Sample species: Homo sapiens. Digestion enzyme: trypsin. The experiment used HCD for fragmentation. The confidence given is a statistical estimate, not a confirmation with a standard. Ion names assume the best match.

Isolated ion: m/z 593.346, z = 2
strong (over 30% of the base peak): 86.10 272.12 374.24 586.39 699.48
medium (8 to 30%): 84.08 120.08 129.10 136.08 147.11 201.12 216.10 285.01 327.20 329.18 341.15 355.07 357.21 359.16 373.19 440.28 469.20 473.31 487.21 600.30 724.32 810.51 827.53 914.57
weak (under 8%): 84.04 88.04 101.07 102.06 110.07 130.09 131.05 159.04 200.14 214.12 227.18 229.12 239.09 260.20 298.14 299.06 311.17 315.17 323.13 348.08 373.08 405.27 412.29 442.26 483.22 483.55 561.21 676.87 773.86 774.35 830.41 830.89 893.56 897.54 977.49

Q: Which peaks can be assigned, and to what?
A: y1+ +K = 147.11, y2+ +I = 260.20, y3+ +N = 374.24, y4+ +V = 473.31, y5+ +L = 586.39, y6+ +I = 699.48, y7+ +Q = 827.53, y8+ +S = 914.57, b1+ +[Carbamyl]-D = 159.04, b2+ +L = 272.12, b3+ +S = 359.16, b4+ +Q = 487.21, b5+ +I = 600.30, y1-H2O+ = 129.10, y1-NH3+ = 130.09, y3-NH3+ = 357.21, y7-NH3+ = 810.51, y8-NH3+ = 897.54, b3-H2O+ = 341.15, b4-H2O+ = 469.20, a1+ = 131.05, internal LS = 201.12, internal VN = 214.12, internal SQ = 216.10, internal IL = 227.18, internal LSQ-H2O = 311.17, internal LVN = 327.20, internal LSQ = 329.18, internal ILVN = 440.28, internal LSQI = 442.26, Imm-Q-NH3 = 84.04, Imm-K-NH3 = 84.08, Imm-L/I = 86.10, Imm-D = 88.04, Imm-Q = 101.07

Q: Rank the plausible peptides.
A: [Carbamyl]-DLSQILVNIK
ID confidence: near certain, 99%